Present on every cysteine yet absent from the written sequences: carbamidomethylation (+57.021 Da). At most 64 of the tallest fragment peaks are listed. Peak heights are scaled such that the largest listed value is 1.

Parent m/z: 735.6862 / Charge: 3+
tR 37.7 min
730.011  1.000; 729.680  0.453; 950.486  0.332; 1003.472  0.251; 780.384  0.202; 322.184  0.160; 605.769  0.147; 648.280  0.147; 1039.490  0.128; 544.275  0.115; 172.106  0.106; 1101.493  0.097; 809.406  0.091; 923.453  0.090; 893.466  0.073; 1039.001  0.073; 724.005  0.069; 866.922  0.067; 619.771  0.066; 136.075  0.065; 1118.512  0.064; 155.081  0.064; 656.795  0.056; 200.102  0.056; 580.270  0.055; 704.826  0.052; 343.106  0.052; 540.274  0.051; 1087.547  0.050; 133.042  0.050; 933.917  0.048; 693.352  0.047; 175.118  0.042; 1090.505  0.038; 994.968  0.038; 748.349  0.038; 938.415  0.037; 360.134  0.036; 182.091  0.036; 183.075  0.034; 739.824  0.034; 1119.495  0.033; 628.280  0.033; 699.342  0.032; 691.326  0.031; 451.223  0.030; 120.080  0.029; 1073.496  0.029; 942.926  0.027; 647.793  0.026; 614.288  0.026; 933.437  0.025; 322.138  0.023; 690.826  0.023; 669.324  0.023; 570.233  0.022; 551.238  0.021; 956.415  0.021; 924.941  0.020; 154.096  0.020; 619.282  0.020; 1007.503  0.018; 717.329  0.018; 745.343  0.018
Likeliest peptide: QACIDRPNYHGISIEEFR (confident, 99%)
Calculated mass: 2204.0433 Da
Bonds covered: 14 of 17
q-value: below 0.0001
From protein: Mitotic checkpoint serine/threonine-protein kinase bub-1 (bub-1, Q21776)
Protein positions: 208-225
Fragment annotation:
120.080,F immonium
133.042,C(cam) immonium
136.075,Y immonium
172.106,a(2)
175.118,y(1)
182.091,b(2)-18
183.075,b(2)-17
200.102,b(2)
322.184,y(2)
343.106,b(3)-17
360.134,b(3)
451.223,y(3)
544.275,y(9)^2
551.238,b(9)-17^2
570.233,b(5)-18
580.270,y(4)
619.282,b(10)-18^2
619.771,b(10)-17^2
628.280,b(10)^2
647.793,b(11)-18^2
648.280,b(11)-17^2
656.795,b(11)^2
693.352,y(5)
704.826,b(12)-17^2
729.680,prec-18^3
730.011,prec-17^3
748.349,b(13)-17^2
780.384,y(6)
809.406,y(13)^2
866.922,y(14)^2
893.466,y(7)
923.453,y(15)^2
933.437,b(16)-18^2
933.917,b(16)-17^2
938.415,b(8)-17
950.486,y(8)
994.968,y(16)-17^2
1003.472,y(16)^2
1039.001,y(17)^2
1087.547,y(9)
1090.505,a(9)
1118.512,b(9)

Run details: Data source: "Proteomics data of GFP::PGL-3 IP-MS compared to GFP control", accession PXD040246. In terms of species, the sample is from Caenorhabditis elegans. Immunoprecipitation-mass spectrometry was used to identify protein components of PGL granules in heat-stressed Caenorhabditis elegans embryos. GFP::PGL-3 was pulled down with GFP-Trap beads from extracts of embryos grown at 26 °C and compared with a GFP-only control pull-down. The proteins underwent trypsin digestion. Spectra were acquired by HCD fragmentation; the instrument was Orbitrap Exploris 480.